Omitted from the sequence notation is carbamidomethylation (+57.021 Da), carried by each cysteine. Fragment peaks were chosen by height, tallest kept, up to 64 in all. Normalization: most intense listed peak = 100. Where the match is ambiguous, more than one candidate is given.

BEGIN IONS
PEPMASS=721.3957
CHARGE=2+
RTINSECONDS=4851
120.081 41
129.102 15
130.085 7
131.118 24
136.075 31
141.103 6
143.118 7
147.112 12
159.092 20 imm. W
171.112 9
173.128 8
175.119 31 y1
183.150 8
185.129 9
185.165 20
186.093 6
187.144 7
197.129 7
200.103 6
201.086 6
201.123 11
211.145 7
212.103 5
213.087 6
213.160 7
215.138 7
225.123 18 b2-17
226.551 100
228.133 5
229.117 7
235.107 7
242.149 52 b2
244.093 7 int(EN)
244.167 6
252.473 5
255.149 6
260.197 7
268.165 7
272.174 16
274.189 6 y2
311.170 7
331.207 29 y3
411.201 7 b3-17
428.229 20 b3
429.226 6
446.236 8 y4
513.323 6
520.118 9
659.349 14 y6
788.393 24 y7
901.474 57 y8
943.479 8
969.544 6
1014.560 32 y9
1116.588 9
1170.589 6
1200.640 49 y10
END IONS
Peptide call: LQWILENVDGVR, probability 0.75; IQWILENVDGVR, probability 0.25
Observed mass: 1440.777 Da

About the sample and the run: Experimental condition: material: tomb wall material. Enzyme used for proteolysis: trypsin. The mass spectrometer used for acquisition was Orbitrap Exploris 480.